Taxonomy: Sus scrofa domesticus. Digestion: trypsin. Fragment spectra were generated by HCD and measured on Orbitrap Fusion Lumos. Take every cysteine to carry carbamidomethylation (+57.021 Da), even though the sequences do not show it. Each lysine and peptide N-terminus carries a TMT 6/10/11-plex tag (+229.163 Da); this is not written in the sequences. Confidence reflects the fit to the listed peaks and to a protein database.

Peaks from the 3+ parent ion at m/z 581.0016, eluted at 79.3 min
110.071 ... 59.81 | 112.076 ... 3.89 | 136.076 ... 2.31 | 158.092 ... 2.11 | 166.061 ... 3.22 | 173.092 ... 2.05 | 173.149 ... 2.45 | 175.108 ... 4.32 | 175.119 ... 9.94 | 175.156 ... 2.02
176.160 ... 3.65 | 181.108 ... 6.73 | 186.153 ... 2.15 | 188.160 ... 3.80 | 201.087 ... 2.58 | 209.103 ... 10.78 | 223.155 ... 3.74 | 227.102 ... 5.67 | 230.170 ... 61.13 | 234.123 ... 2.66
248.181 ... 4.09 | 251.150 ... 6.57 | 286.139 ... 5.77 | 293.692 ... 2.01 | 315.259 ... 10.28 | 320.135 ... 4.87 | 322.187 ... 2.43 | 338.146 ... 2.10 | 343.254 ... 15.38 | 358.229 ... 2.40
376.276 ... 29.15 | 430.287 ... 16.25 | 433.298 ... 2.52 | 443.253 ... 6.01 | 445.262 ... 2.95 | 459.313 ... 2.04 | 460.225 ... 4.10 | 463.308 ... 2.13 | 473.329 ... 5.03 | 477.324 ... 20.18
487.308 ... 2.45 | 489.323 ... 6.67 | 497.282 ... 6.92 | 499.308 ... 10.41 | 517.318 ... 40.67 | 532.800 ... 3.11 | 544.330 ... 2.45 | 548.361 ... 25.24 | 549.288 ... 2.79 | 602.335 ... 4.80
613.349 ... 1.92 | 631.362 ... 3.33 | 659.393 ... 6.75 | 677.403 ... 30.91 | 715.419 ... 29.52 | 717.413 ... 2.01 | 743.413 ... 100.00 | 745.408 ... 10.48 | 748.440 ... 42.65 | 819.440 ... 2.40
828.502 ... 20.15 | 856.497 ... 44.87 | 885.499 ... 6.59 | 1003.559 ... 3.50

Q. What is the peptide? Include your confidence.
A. LSSPELHAEATK 0.99

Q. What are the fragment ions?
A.
  110.071 imm(H)
  173.092 int. AT
  181.108 int. HA-CO
  201.087 int. AE
  209.103 int. HA
  223.155 int. LH-CO
  227.102 int. PE
  230.170 whole tag
  251.150 int. LH
  315.259 a1
  320.135 int. HAE-H2O
  322.187 int. LHA
  338.146 int. HAE
  343.254 b1
  376.276 y1
  430.287 b2
  443.253 y6^2+
  459.313 y2-H2O
  477.324 y2
  489.323 a3
  497.282 b7^2+
  499.308 b3-H2O
  517.318 b3
  532.800 b8^2+
  548.361 y3
  659.393 y4-H2O
  677.403 y4
  715.419 a5
  743.413 b5
  748.440 y5
  828.502 a6
  856.497 b6
  885.499 y6

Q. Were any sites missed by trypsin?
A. The peptide contains none.

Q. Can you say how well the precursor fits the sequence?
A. The expected m/z is 581.0014, making the error +0.4 ppm.